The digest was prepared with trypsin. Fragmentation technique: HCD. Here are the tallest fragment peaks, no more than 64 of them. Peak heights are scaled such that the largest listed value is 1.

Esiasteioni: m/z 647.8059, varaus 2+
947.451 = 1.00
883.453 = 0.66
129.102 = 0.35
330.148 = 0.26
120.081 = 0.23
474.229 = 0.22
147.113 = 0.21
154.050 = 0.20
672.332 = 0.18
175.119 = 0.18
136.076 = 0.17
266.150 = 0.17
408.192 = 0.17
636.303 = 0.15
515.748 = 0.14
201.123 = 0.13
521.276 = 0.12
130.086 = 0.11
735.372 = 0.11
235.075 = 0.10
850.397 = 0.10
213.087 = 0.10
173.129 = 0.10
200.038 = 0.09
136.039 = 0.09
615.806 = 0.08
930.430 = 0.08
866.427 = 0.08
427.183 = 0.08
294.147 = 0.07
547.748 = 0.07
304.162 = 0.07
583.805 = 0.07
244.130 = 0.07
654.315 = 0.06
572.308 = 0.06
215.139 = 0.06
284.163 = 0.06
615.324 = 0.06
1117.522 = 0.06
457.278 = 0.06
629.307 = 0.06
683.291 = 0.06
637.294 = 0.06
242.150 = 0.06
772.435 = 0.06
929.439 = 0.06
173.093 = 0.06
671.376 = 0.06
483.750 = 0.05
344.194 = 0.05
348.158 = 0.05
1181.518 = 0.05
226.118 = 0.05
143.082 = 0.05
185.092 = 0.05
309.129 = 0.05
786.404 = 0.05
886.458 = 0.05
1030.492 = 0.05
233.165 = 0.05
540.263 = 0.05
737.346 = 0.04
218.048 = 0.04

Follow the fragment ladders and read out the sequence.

Precursor neutral mass is 1293.597 Da (m/z 647.8059, charge state 2+).

y ladder, read from the C-terminal end, beginning with water plus a proton (19.018):
y1 147.113: +128.095 = K
y2 294.147: +147.034 = M(+15.99)
y3 408.192: +114.045 = N
y4 521.276: +113.084 = L/I
y5 636.303: +115.027 = D
y6 735.372: +99.069 = V
y7 850.397: +115.025 = D
y8 947.451: +97.054 = P
y10 1181.518: +234.067 = possibly C + M, or M(+15.99) + S (order not shown)
Final y -> MH+: 113.09 = L/I

b series, read from the N-terminus, beginning at a proton (1.007):
b2 201.123: +200.116 = possibly L/I + S, or T + V (order not shown)
b3 348.158: +147.035 = M(+15.99)

Given the precursor mass, the b ion at 201.123 and the y ion at 1181.518 break bonds that are 87.03 apart: S

ISM(+15.99)PDVDLNM(+15.99)K is the matched peptide, and its calculated mass is 1293.594 Da. Note that the steps do not separate L from I.

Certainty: 99%
Annotation:
* 129.102 = y1-H2O
* 130.086 = y1-NH3
* 147.113 = y1
* 173.129 = a2
* 185.092 = PD-CO internal
* 201.123 = b2
* 213.087 = PD internal
* 235.075 = SM(+15.99) internal
* 284.163 = b3-CH4SO
* 294.147 = y2
* 330.148 = b3-H2O
* 344.194 = y3-CH4SO
* 348.158 = b3
* 408.192 = y3
* 427.183 = PDVD internal
* 457.278 = y4-CH4SO
* 474.229 = y8^2
* 515.748 = y9-CH4SO^2
* 521.276 = y4
* 547.748 = y9^2
* 572.308 = y5-CH4SO
* 615.806 = precursor-CH4SO^2
* 636.303 = y5
* 671.376 = y6-CH4SO
* 735.372 = y6
* 786.404 = y7-CH4SO
* 850.397 = y7
* 883.453 = y8-CH4SO
* 929.439 = y8-H2O
* 930.430 = y8-NH3
* 947.451 = y8
* 1030.492 = y9-CH4SO
* 1117.522 = y10-CH4SO
* 1181.518 = y10